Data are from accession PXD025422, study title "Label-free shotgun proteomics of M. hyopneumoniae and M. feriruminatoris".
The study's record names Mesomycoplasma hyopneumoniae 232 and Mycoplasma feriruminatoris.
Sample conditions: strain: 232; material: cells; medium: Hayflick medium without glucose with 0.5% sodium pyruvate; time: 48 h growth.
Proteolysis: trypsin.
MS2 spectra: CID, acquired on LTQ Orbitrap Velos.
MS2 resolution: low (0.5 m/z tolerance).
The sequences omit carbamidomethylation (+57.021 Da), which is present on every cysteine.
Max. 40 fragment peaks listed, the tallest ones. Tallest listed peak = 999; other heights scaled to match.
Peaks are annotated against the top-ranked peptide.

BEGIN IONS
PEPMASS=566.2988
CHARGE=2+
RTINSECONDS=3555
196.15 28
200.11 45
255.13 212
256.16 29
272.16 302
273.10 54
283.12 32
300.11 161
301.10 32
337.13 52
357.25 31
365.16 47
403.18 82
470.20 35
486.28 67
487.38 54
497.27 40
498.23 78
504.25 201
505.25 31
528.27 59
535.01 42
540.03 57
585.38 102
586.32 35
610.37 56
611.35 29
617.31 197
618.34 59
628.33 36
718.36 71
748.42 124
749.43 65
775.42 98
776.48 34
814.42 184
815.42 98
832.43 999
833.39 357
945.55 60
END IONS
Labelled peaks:
- 272.16: a(2)
- 283.12: b(2)-NH3
- 300.11: b(2)
- 357.25: b(3)
- 403.18: y(3)
- 486.28: y(4)-H2O
- 497.27: b(5)-H2O
- 498.23: b(5)-NH3
- 504.25: y(4)
- 505.25: y(4) isotope
- 610.37: b(6)-H2O
- 617.31: y(5)
- 618.34: y(5) isotope
- 628.33: b(6)
- 718.36: y(6)
- 775.42: y(7)
- 776.48: y(7) isotope
- 814.42: y(8)-H2O
- 832.43: y(8)
- 833.39: y(8) isotope
- 945.55: y(9)
Best candidate: WLGGTLTNNR
P(correct): 99%
Mods: none
Calculated monoisotopic mass: 1130.5833 Da
Cleavages seen: 7 of 9
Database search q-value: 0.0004
Measured neutral mass: 1130.583 Da